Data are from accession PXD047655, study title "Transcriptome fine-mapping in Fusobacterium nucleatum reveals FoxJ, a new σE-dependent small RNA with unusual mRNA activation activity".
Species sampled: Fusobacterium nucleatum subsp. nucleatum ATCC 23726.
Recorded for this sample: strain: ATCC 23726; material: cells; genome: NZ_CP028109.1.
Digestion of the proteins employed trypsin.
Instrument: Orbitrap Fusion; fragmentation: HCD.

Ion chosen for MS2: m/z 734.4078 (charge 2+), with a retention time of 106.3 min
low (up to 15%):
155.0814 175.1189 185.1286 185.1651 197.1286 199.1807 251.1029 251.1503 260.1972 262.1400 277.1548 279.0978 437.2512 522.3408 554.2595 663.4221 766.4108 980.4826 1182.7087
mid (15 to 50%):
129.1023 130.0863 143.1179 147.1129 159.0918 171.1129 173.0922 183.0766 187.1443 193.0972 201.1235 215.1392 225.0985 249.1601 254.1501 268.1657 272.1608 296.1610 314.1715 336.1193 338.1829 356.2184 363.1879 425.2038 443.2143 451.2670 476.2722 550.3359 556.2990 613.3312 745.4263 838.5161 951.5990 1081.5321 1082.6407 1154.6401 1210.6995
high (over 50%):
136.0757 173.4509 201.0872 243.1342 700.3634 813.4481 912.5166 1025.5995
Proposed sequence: EALELVISHLTDK [0.99]
Elemental formula: C65H110N16O22; Matched intensity: 63%; Backbone bonds with an ion: 11 of 12; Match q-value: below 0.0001; Protein: Acetate kinase (ackA, Q8RED7)
Peak labels: 129.1023 [y1-H2O+] | 130.0863 [y1-NH3+] | 147.1129 [y1+] | 173.0922 [a2+] | 183.0766 [b2-H2O+] | 185.1286 [int. AL] | 187.1443 [int. LT-CO] | 197.1286 [int. LT-H2O] | 201.0872 [b2+] | 201.1235 [int. IS] | 215.1392 [int. LT] | 225.0985 [int. SH] | 243.1342 [int. LE] | 251.1503 [int. HL] | 262.1400 [y2+] | 296.1610 [b3-H2O+] | 314.1715 [b3+] | 338.1829 [int. ISH] | 356.2184 [int. LEL] | 363.1879 [y3+] | 425.2038 [b4-H2O+] | 437.2512 [int. VISH] | 443.2143 [b4+] | 451.2670 [int. ISHL] | 476.2722 [y4+] | 556.2990 [b5+] | 613.3312 [y5+] | 700.3634 [y6+] | 813.4481 [y7+] | 912.5166 [y8+] | 1025.5995 [y9+] | 1154.6401 [y10+]